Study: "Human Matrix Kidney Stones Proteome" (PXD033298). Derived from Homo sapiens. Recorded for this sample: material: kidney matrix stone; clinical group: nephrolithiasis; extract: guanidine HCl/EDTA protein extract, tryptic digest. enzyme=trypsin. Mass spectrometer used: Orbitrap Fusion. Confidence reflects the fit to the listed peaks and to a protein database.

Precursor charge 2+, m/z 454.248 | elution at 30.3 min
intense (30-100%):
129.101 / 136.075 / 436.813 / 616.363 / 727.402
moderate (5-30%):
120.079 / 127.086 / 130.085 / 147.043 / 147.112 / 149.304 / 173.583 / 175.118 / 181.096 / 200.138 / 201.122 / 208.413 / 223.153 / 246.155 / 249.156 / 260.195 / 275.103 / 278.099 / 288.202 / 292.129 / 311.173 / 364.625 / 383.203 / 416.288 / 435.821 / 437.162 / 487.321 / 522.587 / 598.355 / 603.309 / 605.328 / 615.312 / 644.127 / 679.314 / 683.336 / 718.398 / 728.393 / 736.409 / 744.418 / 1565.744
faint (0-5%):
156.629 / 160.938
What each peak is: 147.112: y1, 260.195: y2, 416.288: y4, 487.321: y5, 616.363: y6, 744.418: y7, 292.129: b2, 129.101: y1-H2O, 130.085: y1-NH3, 598.355: y6-H2O, 275.103: b2-NH3, 136.075: imm(Y)
Interpretation: YQEAGVLK (near certain, 99%)
PTMs: none | Elemental formula: C41H66N10O13 | Monoisotopic mass: 906.4811 Da | Protein match: Bactericidal permeability-increasing protein (BPI, P17213) | Residues: 301-308 | Organism: Homo sapiens | Measured neutral mass: 906.481 Da | Termini: one end was not made by the enzyme | Order not shown by the fragments: G5-V6